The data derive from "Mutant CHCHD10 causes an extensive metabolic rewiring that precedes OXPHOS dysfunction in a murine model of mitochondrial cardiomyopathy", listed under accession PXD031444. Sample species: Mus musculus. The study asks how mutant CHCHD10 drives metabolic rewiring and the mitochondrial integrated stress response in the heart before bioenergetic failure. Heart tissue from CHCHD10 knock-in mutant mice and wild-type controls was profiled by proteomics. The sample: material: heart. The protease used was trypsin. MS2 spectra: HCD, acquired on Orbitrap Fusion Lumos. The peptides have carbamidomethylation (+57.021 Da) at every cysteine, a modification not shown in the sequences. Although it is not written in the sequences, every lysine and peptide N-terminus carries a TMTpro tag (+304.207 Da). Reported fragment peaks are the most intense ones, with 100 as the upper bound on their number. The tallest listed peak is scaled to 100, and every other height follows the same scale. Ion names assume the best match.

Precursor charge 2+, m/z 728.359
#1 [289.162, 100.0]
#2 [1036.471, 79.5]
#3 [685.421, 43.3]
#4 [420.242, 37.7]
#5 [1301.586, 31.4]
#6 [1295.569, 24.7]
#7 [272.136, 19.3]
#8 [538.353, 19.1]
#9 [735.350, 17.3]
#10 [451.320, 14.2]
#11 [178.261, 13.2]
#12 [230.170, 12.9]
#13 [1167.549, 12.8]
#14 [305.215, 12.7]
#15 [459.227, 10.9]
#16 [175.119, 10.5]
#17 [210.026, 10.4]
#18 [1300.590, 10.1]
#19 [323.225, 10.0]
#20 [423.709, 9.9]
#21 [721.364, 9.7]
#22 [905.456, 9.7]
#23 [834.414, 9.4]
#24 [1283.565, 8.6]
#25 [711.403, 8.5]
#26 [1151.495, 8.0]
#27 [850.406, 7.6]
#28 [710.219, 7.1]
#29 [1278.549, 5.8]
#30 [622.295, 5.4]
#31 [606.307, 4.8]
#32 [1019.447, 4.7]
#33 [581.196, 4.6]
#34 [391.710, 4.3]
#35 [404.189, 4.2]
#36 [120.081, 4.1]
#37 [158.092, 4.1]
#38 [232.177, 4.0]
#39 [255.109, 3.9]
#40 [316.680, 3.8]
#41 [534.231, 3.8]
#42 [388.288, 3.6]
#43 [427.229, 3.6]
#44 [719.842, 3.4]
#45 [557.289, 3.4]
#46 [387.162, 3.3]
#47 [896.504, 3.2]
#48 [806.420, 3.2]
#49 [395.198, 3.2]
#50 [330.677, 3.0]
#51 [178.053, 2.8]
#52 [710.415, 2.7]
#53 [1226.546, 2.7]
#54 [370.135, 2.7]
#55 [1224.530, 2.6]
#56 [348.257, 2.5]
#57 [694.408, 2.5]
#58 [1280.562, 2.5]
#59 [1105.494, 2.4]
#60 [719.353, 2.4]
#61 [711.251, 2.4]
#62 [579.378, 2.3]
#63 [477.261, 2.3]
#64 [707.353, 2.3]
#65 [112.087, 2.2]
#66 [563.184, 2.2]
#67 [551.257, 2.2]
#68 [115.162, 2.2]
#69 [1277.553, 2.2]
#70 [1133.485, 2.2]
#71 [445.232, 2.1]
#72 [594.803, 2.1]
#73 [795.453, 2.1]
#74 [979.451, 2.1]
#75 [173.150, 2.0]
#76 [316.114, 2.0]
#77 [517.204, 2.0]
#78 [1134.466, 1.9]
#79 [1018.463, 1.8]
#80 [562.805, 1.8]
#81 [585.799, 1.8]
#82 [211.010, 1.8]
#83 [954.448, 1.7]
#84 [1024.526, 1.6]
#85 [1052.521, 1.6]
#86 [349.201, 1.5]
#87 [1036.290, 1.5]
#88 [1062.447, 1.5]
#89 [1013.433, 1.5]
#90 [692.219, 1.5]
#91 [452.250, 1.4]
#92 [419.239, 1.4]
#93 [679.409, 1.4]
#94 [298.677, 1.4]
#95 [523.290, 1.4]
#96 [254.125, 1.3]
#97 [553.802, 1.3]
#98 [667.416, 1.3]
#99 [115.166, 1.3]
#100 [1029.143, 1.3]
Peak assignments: 175.12 y(1), 289.16 y(2), 404.19 y(3), 551.26 y(4), 622.30 y(5), 721.36 y(6), 850.41 y(7), 979.45 y(8), 1036.47 y(9), 420.24 b(1), 477.26 b(2), 606.31 b(3), 735.35 b(4), 834.41 b(5), 905.46 b(6), 1052.52 b(7), 1167.55 b(8), 158.09 y(1)-17, 272.14 y(2)-17, 387.16 y(3)-17, 534.23 y(4)-17, 1018.46 y(9)-18, 1019.45 y(9)-17, 707.35 a(4), 806.42 a(5), 1024.53 a(7), 719.35 prec-18^2, 719.84 prec-17^2, 316.11 GEE internal, 112.09 imm. R-17, 120.08 imm. F, 305.22 whole tag
Possible peptides:
#1 N[Deamidated]GEEVAFDNR, near certain, 99%
Formula: C55[13C]7H95N15[15N]2O23; Calculated monoisotopic mass: 1454.6962 Da; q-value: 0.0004; Taxon: Mus musculus; Observed mass: 1454.703 Da; Order not fixed by the main ion series: none